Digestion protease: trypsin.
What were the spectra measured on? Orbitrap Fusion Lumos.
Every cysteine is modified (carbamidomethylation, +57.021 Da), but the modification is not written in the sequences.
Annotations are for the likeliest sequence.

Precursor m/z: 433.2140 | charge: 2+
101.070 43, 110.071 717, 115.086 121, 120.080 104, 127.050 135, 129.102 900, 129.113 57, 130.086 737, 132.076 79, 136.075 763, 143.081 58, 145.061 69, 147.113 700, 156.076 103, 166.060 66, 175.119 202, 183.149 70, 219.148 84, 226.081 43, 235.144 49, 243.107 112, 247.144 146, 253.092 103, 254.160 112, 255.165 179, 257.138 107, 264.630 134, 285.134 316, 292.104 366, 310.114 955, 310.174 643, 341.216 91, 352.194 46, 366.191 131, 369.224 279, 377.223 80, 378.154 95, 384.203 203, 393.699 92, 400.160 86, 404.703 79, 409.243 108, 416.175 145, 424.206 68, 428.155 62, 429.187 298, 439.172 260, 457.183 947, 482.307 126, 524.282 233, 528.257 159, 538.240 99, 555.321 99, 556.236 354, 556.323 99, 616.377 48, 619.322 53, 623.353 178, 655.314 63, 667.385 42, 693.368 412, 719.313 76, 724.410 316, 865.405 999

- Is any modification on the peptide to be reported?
  No.

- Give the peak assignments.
  147.113  y1+ +K
310.174  y2+ +Y
409.243  y3+ +V
693.368  y5+ +HF
404.703  y6++ +D
310.114  b3+ +GDH
457.183  b4+ +F
719.313  b6+ +VY
129.102  y1-H2O+
130.086  y1-NH3+
292.104  b3-H2O+
439.172  b4-H2O+
538.240  b5-H2O+
145.061  a2+
429.187  a4+
424.206  precursor-H2O++
219.148  internal-FV-CO
247.144  internal-FV
253.092  internal-DH
257.138  internal-HF-CO
285.134  internal-HF
384.203  internal-HFV
400.160  internal-DHF
110.071  Imm-H
120.080  Imm-F
136.075  Imm-Y

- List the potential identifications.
  1. GDHFVYK [almost certain]

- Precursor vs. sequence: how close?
  Computed m/z 433.2138, giving +0.5 ppm error.

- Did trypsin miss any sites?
  None.

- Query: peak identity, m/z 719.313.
  m/z 719.313 = b6+; the first 6 residues (GDHFVY), charge 1+.